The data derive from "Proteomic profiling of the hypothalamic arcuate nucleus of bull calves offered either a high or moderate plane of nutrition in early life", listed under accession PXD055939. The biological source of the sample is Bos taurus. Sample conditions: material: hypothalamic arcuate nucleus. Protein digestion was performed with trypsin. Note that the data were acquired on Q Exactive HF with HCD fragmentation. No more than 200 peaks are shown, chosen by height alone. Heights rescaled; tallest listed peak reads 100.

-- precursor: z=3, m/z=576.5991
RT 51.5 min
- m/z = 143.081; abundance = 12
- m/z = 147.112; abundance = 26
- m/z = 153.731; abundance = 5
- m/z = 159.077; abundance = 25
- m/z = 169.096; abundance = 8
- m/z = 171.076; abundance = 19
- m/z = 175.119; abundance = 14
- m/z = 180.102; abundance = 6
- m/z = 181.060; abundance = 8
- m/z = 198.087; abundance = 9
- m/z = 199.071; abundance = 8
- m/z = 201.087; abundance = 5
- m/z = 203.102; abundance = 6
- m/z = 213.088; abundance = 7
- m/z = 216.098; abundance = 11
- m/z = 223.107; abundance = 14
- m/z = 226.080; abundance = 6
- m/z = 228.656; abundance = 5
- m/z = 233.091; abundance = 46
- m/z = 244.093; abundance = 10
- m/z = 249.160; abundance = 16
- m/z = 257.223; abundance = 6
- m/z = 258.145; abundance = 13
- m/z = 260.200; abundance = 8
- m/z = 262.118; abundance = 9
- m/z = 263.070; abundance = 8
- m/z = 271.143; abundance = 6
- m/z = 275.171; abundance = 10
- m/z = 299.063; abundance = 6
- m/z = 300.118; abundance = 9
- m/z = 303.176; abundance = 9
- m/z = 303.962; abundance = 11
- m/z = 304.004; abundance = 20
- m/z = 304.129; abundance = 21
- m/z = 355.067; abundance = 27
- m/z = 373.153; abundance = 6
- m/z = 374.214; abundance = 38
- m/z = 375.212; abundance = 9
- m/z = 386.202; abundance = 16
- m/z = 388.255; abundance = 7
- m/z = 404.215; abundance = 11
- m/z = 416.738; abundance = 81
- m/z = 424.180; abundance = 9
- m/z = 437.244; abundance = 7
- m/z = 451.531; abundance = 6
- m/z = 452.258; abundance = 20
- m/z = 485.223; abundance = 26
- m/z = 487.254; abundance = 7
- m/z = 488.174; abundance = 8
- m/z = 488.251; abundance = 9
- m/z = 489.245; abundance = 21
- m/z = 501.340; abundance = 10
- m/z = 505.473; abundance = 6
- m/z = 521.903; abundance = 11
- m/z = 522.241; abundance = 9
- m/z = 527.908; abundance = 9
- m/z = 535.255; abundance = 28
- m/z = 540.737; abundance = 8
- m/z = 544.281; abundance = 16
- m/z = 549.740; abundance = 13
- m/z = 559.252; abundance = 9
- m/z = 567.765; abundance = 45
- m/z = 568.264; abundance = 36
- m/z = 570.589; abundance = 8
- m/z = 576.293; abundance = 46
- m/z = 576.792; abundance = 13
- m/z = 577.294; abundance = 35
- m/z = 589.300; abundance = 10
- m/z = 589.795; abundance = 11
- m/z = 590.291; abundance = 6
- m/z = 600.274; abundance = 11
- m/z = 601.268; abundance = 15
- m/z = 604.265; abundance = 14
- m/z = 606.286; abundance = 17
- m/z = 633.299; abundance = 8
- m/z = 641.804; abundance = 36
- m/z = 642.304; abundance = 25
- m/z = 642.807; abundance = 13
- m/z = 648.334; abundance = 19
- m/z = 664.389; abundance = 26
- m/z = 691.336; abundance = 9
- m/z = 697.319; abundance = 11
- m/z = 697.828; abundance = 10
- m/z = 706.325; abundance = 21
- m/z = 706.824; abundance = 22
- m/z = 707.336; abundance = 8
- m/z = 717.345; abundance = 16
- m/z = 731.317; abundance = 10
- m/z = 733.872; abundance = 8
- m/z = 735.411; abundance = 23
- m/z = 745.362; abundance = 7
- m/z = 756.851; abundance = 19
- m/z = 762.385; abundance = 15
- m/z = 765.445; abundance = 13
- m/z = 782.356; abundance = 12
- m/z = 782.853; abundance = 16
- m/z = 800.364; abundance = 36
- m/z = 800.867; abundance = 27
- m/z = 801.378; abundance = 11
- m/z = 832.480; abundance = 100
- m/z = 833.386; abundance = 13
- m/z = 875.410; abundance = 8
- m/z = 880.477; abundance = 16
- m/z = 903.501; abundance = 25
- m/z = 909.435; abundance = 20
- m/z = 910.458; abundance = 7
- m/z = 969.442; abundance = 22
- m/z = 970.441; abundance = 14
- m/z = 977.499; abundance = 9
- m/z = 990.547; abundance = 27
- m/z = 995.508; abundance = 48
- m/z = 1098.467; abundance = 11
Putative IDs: {"GASTEALEHDLDDAGAR": 0.99}
Formula: C69H110N22O30 | Calculated monoisotopic mass: 1726.7758 Da | Precursor mass error: -0.2 ppm | Bonds covered: 13 of 16 | Organism: Bos taurus | Residues the ladder does not order: G1-A2, H9-D10, G15-A16
Assigned peaks: y1 at 175.119 | y3 at 303.176 | y4 at 374.214 | y5 at 489.245 | y6 at 604.265 | y7 at 717.345 | y9 at 969.442 | y9++ at 485.223 | y10 at 1098.467 | y10++ at 549.740 | y11++ at 606.286 | y12++ at 641.804 | y13++ at 706.325 | y14++ at 756.851 | y15++ at 800.364 | b3 at 216.098 | y10-H2O++ at 540.737 | y12-NH3++ at 633.299 | y13-H2O++ at 697.319 | b3-H2O at 198.087 | prec-H2O+++ at 570.589 | y12++ isotope at 642.304 | y12++ 2nd isotope at 642.807 | y13++ isotope at 706.824 | y15++ isotope at 800.867 | y9 isotope at 970.441
Probably mixed in: QDFNLMEQK (2+), giving y1 at 147.112 | b2 at 244.093 | y2 at 275.171 | y3 at 404.215 | y4 at 535.255 | y5 at 648.334 | y6 at 762.385